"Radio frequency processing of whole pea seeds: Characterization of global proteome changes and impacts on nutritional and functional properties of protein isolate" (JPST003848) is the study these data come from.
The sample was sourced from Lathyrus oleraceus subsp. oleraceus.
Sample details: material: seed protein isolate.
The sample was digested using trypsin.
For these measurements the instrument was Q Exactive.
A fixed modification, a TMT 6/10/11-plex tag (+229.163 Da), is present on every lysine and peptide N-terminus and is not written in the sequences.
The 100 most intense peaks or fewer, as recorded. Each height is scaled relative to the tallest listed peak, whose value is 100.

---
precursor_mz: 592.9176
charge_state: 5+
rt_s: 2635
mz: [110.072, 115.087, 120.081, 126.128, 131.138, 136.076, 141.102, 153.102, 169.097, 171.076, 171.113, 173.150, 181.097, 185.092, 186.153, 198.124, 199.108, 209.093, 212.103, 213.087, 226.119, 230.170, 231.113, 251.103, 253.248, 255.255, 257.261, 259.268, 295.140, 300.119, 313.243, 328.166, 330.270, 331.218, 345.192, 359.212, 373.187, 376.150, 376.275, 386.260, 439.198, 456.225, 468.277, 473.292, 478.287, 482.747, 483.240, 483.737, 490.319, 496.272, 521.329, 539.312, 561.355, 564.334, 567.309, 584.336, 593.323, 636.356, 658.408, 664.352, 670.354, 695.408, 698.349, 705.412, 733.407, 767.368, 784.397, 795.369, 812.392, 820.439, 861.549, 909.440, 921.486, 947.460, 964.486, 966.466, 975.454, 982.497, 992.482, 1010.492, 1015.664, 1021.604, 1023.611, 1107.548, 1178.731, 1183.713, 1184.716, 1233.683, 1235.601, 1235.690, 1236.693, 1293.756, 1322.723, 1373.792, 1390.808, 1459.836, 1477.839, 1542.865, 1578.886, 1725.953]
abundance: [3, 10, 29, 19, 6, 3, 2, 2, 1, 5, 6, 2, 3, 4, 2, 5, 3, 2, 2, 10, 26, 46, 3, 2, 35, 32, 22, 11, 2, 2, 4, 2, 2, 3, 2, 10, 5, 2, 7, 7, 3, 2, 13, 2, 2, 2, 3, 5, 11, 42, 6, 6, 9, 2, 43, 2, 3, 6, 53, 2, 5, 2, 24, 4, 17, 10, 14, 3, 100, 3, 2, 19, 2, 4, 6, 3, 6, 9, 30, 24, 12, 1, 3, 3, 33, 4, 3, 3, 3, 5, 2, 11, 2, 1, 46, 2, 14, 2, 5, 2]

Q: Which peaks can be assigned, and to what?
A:
110.072	imm H
120.081	imm F
126.128	tag reporter
131.138	tag reporter
136.076	imm Y
141.102	int PA-CO
169.097	int PA
171.113	int PT-CO
181.097	int PT-H2O
185.092	int SP
198.124	int PQ-CO
199.108	int PT
212.103	int NP
213.087	int PD
226.119	int PQ
230.170	tag ion
300.119	int SPD
331.218	a1
359.212	b1
373.187	int PQF
376.150	int PDY
376.275	y1
468.277	a2
473.292	y2-NH3
490.319	y2
496.272	b2
521.329	int YK
539.312	a3
561.355	y3
567.309	b3
636.356	int DYK
658.408	y4
670.354	a4
698.349	b4
733.407	int PDYK
784.397	a5
795.369	b5-NH3
812.392	b5
909.440	b6
982.497	a7
992.482	b7-H2O
1010.492	b7
1015.664	y5
1107.548	b8
1178.731	y6
1235.601	b9
1293.756	y7
1373.792	y8-NH3
1390.808	y8
1459.836	y9-H2O
1477.839	y9
1578.886	y10
1725.953	y11

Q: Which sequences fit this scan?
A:
#1 EHAMNPTPQFTSPDYKPANK: 0.99

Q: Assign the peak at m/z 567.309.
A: At m/z 567.309 the ion is b3, which denotes the first 3 residues (EHA), charge 1+.

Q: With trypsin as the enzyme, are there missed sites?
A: Missed sites: 0.

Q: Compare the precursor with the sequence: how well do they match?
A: Error +1.5 ppm vs. calculated m/z 592.9167.